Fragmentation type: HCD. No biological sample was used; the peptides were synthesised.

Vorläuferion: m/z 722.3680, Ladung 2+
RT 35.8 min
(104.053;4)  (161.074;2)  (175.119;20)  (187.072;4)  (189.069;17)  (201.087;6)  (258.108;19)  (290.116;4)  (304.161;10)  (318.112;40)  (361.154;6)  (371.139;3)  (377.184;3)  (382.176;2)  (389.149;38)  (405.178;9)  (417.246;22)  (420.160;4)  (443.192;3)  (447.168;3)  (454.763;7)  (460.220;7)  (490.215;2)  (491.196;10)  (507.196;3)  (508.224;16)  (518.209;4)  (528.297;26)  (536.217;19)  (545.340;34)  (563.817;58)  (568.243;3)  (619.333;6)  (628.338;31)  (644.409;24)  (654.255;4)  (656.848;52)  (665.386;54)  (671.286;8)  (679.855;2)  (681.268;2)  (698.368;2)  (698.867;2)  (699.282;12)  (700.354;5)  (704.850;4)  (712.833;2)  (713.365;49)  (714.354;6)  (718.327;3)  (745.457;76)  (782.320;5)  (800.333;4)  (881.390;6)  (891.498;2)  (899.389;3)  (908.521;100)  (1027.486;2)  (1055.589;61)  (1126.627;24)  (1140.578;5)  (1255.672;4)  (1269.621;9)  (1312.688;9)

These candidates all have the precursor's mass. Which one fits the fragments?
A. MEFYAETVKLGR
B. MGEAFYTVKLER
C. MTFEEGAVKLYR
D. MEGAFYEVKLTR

B, namely MGEAFYTVKLER. Matched b and y ion counts: 4 for A, 26 for B, 4 for C and 15 for D.

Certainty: 99%
Peak assignments: y7 908.521 | y6 745.457 | y8 1055.589 | y9 2+ 563.817 | y11 2+ 656.848 | p-H2O 2+ 713.365 | b3 318.112 | b4 389.149 | y4 545.340 | y10 2+ 628.338 | y8 2+ 528.297 | y9 1126.627 | y5 644.409 | y3 417.246 | y1 175.119 | b5 536.217 | int GEA 258.108 | b2 189.069 | a5 508.224 | b6 699.282 | y2 304.161 | y11 1312.688 | b11 1269.621 | int GEAF 405.178 | a6 671.286 | y7 2+ 454.763 | y10-H2O 2+ 619.333 | b8-H2O 881.390 | a4 361.154 | int EA 201.087 | b10 1140.578 | b7-H2O 782.320 | b7 800.333 | b5-H2O 518.209 | y10 1255.672 | int GE 187.072 | M immonium 104.053 | a3 290.116 | b8 899.389 | b4-H2O 371.139 | a2 161.074 | b9 1027.486 | y7-NH3 891.498 | int AFY 382.176 | b6-H2O 681.268